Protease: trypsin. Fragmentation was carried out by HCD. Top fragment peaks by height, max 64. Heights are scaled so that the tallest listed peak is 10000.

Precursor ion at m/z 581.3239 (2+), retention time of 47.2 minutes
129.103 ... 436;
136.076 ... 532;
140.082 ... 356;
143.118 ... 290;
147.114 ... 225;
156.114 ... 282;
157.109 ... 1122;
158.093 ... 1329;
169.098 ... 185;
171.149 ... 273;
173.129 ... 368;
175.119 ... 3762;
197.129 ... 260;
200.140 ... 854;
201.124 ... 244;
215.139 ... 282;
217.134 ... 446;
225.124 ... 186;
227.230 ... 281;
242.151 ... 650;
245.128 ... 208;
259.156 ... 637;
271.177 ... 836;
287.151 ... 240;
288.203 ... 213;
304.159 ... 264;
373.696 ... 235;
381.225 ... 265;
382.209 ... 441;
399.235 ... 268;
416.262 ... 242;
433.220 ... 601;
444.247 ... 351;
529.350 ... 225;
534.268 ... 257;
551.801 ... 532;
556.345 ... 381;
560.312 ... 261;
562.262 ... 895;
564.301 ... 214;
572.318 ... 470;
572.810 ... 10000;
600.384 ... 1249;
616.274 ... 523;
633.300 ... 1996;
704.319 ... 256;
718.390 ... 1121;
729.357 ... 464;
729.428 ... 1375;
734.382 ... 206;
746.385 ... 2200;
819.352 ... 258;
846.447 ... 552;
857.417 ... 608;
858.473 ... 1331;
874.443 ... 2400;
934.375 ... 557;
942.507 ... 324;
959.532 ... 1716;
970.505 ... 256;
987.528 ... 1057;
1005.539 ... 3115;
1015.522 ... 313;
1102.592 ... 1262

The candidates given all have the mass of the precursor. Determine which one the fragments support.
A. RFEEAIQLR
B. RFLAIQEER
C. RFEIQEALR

A fits best. Matches (b and y ions) = 15 for A, 6 for B and 8 for C.

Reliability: 0.99
Fragment assignments: prec-NH3++ 572.810, y1 175.119, y8 1005.539, b7 874.443, b6 746.385, b5 633.300, a8 959.532, y6 729.428, y7 858.473, y1-NH3 158.093, y5 600.384, y1-H2O 157.109, a6 718.390, b8 987.528, b4 562.262, y2-NH3 271.177, int. IQ 242.151, b7-NH3 857.417, b3 433.220, a7 846.447, b5-NH3 616.274, prec-H2O++ 572.318, b6-NH3 729.357, y3-NH3 399.235, a4 534.268, b8-NH3 970.505, y3 416.262, b2-NH3 287.151, b6++ 373.696, y4 529.350, y2 288.203